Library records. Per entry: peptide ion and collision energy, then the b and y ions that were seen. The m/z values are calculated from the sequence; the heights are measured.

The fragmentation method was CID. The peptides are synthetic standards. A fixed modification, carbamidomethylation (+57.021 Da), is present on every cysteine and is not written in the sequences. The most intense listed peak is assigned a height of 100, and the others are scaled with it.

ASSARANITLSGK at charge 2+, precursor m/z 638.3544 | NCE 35
985.543;100 (b10)
771.411;62 (b8)
602.836;62 (y12^2)
872.458;62 (b9)
1072.575;61 (b11)
1129.596;58 (b12)
291.166;56 (y3)
505.298;50 (y5)
559.320;43 (y11^2)
404.250;30 (y4)
565.302;28 (b12^2)
618.382;23 (y6)
515.804;22 (y10^2)
803.462;20 (y8)
493.275;20 (b10^2)
732.425;18 (y7)
204.134;17 (y2)
480.285;16 (y9^2)
386.209;14 (b8^2)
658.327;13 (b7)
473.247;11 (b5)
544.284;9 (b6)
1030.600;8 (y10)
959.563;7 (y9)
317.146;6 (b4)
402.235;5 (y8^2)
246.108;4 (b3)
366.716;3 (y7^2)
1117.632;2 (y11)
309.695;1 (y6^2)
1204.664;1 (y12)

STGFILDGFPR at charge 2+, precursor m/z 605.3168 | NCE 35
704.373;100 (y6)
817.457;62 (y7)
591.289;56 (y5)
272.172;35 (y2)
506.261;34 (b5)
476.262;32 (y4)
1021.547;25 (y9)
938.462;24 (b9)
734.372;18 (b7)
393.177;17 (b4)
511.277;12 (y9^2)
419.240;12 (y3)
619.345;9 (b6)
964.525;7 (y8)
791.393;5 (b8)
561.801;4 (y10^2)
189.087;3 (b2)
246.108;3 (b3)
409.232;2 (y7^2)
1035.515;2 (b10)
482.766;2 (y8^2)
175.119;1 (y1)
296.148;1 (y5^2)
1122.594;1 (y10)

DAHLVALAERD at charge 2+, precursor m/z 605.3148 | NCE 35
773.415;100 (y7)
674.347;84 (y6)
512.283;81 (y9^2)
886.499;48 (y8)
538.796;45 (b10^2)
324.130;43 (b3)
536.283;43 (b5)
437.214;41 (b4)
490.226;28 (y4)
720.404;17 (b7)
547.801;16 (y10^2)
419.188;12 (y3)
791.441;10 (b8)
290.146;6 (y2)
920.484;4 (b9)
607.320;2 (b6)
1023.558;1 (y9)
304.164;1 (b6^2)
396.224;1 (b8^2)
1076.585;1 (b10)
187.071;1 (b2)
268.645;1 (b5^2)
603.310;1 (y5)
387.211;1 (y7^2)
302.158;1 (y5^2)
460.745;1 (b9^2)

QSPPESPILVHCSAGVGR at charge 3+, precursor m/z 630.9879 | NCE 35
838.433;100 (y16^2)
676.859;38 (y13^2)
789.906;34 (y15^2)
528.274;16 (y10^2)
422.198;12 (y8^2)
584.816;10 (y11^2)
858.922;9 (b17^2)
706.330;8 (y7)
843.389;7 (y8)
741.380;7 (y14^2)
471.732;6 (y9^2)
546.299;5 (y6)
836.415;4 (b8)
593.317;3 (b11^2)
942.457;3 (y9)
626.278;3 (b6)
216.098;2 (b2)
830.412;2 (b16^2)
388.230;2 (y4)
780.877;2 (b15^2)
539.246;1 (b5)
459.267;1 (y5)
633.343;1 (y12^2)
881.949;1 (y17^2)
232.140;1 (y2)
949.499;1 (b9)
723.331;1 (b7)
313.151;1 (b3)
716.848;1 (b13^2)
1055.542;1 (y10)
230.137;1 (y5^2)
673.332;1 (b12^2)
331.209;1 (y3)
410.203;1 (b4)
752.367;1 (b14^2)
1048.567;1 (b10)
1265.678;1 (y12)
1168.625;1 (y11)

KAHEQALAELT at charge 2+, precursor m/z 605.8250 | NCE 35
546.296;100 (b10^2)
546.313;100 (y5)
489.754;26 (b9^2)
978.500;13 (b9)
849.458;8 (b8)
778.421;8 (b7)
594.299;7 (b5)
425.233;4 (b8^2)
233.150;3 (y2)
665.337;2 (b6)
466.241;2 (b4)
433.229;1 (y4)
1091.584;1 (b10)
874.452;1 (y8)
337.198;1 (b3)
1011.511;1 (y9)
745.409;1 (y7)
389.714;1 (b7^2)
362.192;1 (y3)
541.777;1 (y10^2)
617.350;1 (y6)
200.139;1 (b2)
1082.548;1 (y10)
506.259;1 (y9^2)
333.172;1 (b6^2)

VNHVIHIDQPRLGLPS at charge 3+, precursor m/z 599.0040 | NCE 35
796.955;100 (b14^2)
791.447;17 (y14^2)
203.103;10 (y2)
464.754;9 (b8^2)
739.446;8 (y7)
740.413;8 (b13^2)
528.783;7 (b9^2)
722.917;6 (y13^2)
673.383;5 (y12^2)
867.505;5 (y8)
982.532;4 (y9)
700.389;4 (b6)
407.240;3 (b7^2)
351.178;3 (b3)
491.769;3 (y9^2)
563.330;3 (b5)
548.311;3 (y10^2)
928.500;2 (b8)
450.246;2 (b4)
316.187;2 (y3)
350.698;2 (b6^2)
616.841;1 (y11^2)
848.468;1 (y15^2)
1095.616;1 (y10)
655.360;1 (b11^2)
1056.558;1 (b9)
711.902;1 (b12^2)
813.473;1 (b7)
214.119;1 (b2)
370.227;1 (y7^2)
434.256;1 (y8^2)
642.393;1 (y6)
486.292;1 (y5)
845.481;1 (b15^2)
373.208;1 (y4)
577.309;1 (b10^2)
1345.759;1 (y12)
1232.675;1 (y11)
282.169;1 (b5^2)
1153.611;1 (b10)

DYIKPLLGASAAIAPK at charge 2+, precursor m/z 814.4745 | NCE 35
1108.672;100 (y12)
618.887;20 (y13^2)
785.452;20 (y9)
756.961;14 (y15^2)
279.098;9 (b2)
1384.783;8 (b14)
898.536;6 (y10)
1236.767;5 (y13)
392.182;5 (b3)
843.497;4 (b7)
1313.746;4 (b13)
728.430;3 (y8)
675.429;3 (y14^2)
1011.620;3 (y11)
657.377;3 (b13^2)
657.393;3 (y7)
315.203;3 (y3)
554.840;2 (y12^2)
244.166;2 (y2)
1200.662;2 (b12)
730.413;1 (b6)
520.277;1 (b4)
600.835;1 (b12^2)
971.556;1 (b9)
617.329;1 (b5)
570.361;1 (y6)
900.519;1 (b8)
565.316;1 (b11^2)
499.324;1 (y5)
428.287;1 (y4)
393.229;1 (y9^2)
741.422;1 (b15^2)
1058.588;1 (b10)
1349.851;1 (y14)
1129.625;1 (b11)
529.798;1 (b10^2)
486.282;1 (b9^2)
692.895;1 (b14^2)
1481.836;1 (b15)
506.314;1 (y11^2)

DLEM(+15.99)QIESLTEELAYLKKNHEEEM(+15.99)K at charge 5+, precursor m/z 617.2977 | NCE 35
669.995;100 (y16^3)
768.380;63 (y12^2)
746.339;37 (b6)
633.255;28 (b5)
707.689;23 (y17^3)
593.298;15 (y14^3)
875.382;11 (b7)
962.414;10 (b8)
817.409;10 (y20^3)
229.118;9 (b2)
550.284;8 (y13^3)
505.196;7 (b4)
818.335;7 (y6)
732.861;6 (y11^2)
358.161;5 (b3)
860.095;5 (y21^3)
594.788;4 (y9^2)
681.276;4 (y5)
717.701;4 (b18^3)
1004.488;4 (y16^2)
512.589;4 (y12^3)
276.620;3 (y4^2)
294.148;3 (y2)
889.443;3 (y14^2)
801.402;3 (b20^3)
552.233;2 (y4)
1075.498;2 (b9)
844.416;1 (b21^3)
354.162;1 (y8^3)
423.191;1 (y3)
932.378;1 (y7)
953.964;1 (y15^2)
341.142;1 (y5^2)
930.444;1 (b23^3)
1061.030;1 (y17^2)
311.464;1 (y7^3)
212.099;1 (y3^2)
979.456;1 (b24^3)
1104.546;1 (y18^2)
989.816;1 (y24^3)
887.430;1 (b22^3)
909.107;1 (y22^3)
1060.473;1 (y8)
1188.568;1 (y9)
1176.545;1 (b10)
1434.630;1 (b12)
1225.610;1 (y20^2)
273.450;1 (y6^3)
1289.639;1 (y21^2)
1201.599;1 (b20^2)
1305.588;1 (b11)
1464.715;1 (y11)

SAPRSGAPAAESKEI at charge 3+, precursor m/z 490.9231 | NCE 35
656.846;100 (y13^2)
670.334;74 (b14^2)
422.724;70 (y8^2)
627.321;33 (b7)
605.314;32 (y5)
605.812;32 (b13^2)
398.209;29 (b9^2)
433.728;24 (b10^2)
676.351;20 (y6)
476.271;14 (y4)
389.239;12 (y3)
362.690;10 (b8^2)
338.679;7 (y6^2)
795.411;6 (b9)
747.388;5 (y7)
159.076;3 (b2)
541.765;3 (b12^2)
844.441;3 (y8)
498.249;2 (b11^2)
314.164;2 (b7^2)
458.243;2 (y9^2)
866.448;2 (b10)
412.230;1 (b4)
261.145;1 (y2)
556.284;1 (b6)
608.320;1 (y12^2)
303.161;1 (y5^2)
499.262;1 (b5)
1082.522;1 (b12)
530.269;1 (y11^2)
692.365;1 (y14^2)
278.646;1 (b6^2)
256.129;1 (b3)
995.490;1 (b11)
915.478;1 (y9)

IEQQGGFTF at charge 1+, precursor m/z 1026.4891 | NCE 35
861.410;100 (b8)
760.362;84 (b7)
784.362;37 (y7)
656.304;20 (y6)
613.294;12 (b6)
499.251;12 (b4)
556.273;10 (b5)
913.405;5 (y8)
371.193;4 (b3)
528.245;4 (y5)
414.202;2 (y3)
471.224;1 (y4)

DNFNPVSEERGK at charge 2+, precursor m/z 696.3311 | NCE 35
901.474;100 (y8)
638.818;87 (y11^2)
705.353;20 (y6)
1015.517;18 (y9)
508.262;17 (y9^2)
581.796;16 (y10^2)
230.077;13 (b2)
489.278;12 (y4)
451.241;11 (y8^2)
360.235;10 (y3)
377.146;8 (b3)
618.321;8 (y5)
491.188;7 (b4)
804.421;6 (y7)
1188.528;3 (b10)
903.384;3 (b8)
1032.427;2 (b9)
588.241;2 (b5)
1162.585;2 (y10)
774.342;2 (b7)
1245.549;1 (b11)
402.714;1 (y7^2)
204.134;1 (y2)
623.278;1 (b11^2)
594.768;1 (b10^2)
353.180;1 (y6^2)

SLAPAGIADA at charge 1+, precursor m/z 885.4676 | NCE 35
614.314;100 (y7)
610.356;28 (b7)
685.352;28 (y8)
796.420;20 (b9)
681.393;18 (b8)
497.272;4 (b6)
440.250;2 (b5)
446.225;2 (y5)
517.262;1 (y6)
369.213;1 (b4)
276.119;1 (y3)
798.436;1 (y9)
389.203;1 (y4)
272.160;1 (b3)

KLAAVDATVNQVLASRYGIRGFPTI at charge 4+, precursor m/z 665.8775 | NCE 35
726.727;100 (y20^3)
896.497;80 (y16^2)
725.912;70 (y13^2)
775.446;53 (y14^2)
839.475;31 (y15^2)
556.309;27 (b11^2)
869.509;26 (b9)
605.843;25 (b12^2)
598.356;23 (b6)
770.441;20 (b8)
330.202;20 (y3)
483.329;18 (b5)
633.851;14 (y11^2)
810.120;11 (b23^3)
1023.562;8 (y9)
819.470;8 (b16^2)
492.280;8 (b10^2)
631.023;7 (y17^3)
669.370;7 (y12^2)
669.393;7 (b7)
946.031;6 (y17^2)
590.335;6 (y10^2)
385.724;6 (b8^2)
1111.611;6 (b11)
860.499;5 (y8)
728.746;5 (b21^3)
996.555;5 (y18^2)
384.261;5 (b4)
484.277;5 (y13^3)
534.292;5 (y5)
983.552;4 (b10)
843.803;4 (b24^3)
697.904;4 (b14^2)
435.258;3 (b9^2)
690.393;3 (y6)
929.513;3 (b18^2)
803.477;2 (y7)
512.285;2 (y9^2)
777.769;2 (b22^3)
741.420;2 (b15^2)
313.223;2 (b3)
233.150;2 (y2)
517.300;2 (y14^3)
559.986;2 (y15^3)
1166.150;2 (b22^2)
1089.587;2 (y20^2)
759.750;1 (y21^3)
242.168;1 (b5^2)
242.186;1 (b2)
901.002;1 (b17^2)
335.200;1 (b7^2)
477.271;1 (y4)
430.753;1 (y8^2)
1032.073;1 (y19^2)
783.429;1 (y22^3)
1210.679;1 (b12)
402.242;1 (y7^2)
446.582;1 (y12^3)
299.682;1 (b6^2)
1266.695;1 (y11)
1266.700;1 (y24^2)
1092.616;1 (b21^2)
1064.105;1 (b20^2)
1174.640;1 (y22^2)
1179.663;1 (y10)
1210.158;1 (y23^2)
1323.763;1 (b13)
1394.800;1 (b14)